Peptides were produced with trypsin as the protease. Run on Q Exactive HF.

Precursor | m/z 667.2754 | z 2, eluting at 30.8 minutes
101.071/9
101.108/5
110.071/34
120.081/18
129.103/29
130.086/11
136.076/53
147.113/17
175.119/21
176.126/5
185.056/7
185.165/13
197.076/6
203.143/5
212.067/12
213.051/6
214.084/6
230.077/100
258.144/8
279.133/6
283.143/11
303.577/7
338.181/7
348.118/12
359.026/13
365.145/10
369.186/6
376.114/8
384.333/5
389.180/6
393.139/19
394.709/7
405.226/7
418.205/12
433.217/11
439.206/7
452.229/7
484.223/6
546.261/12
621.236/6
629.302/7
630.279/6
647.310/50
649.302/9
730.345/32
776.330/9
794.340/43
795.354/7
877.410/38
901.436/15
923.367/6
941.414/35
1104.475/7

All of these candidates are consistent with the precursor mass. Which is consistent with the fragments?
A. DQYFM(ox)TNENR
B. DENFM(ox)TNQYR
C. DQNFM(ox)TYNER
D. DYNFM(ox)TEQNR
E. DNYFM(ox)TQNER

Final answer: E, DNYFM(ox)TQNER. Ion matches (b and y): 2 for A, 2 for B, 2 for C, 6 for D and 9 for E.

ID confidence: confident
What each peak is: b(2) at 230.077, Y immonium at 136.076, y(5) at 647.310, y(6) at 794.340, y(7)-CH4SO at 877.410, y(7) at 941.414, y(6)-CH4SO at 730.345, y(1) at 175.119, b(3) at 393.139, F immonium at 120.081, b(2)-H2O at 212.067, y(4) at 546.261, y(3) at 418.205, a(3) at 365.145, Q immonium at 101.071, y(6)-H2O at 776.330, b(3)-NH3 at 376.114, y(8) at 1104.475, y(5)-H2O at 629.302, b(2)-NH3 at 213.051, y(5)-NH3 at 630.279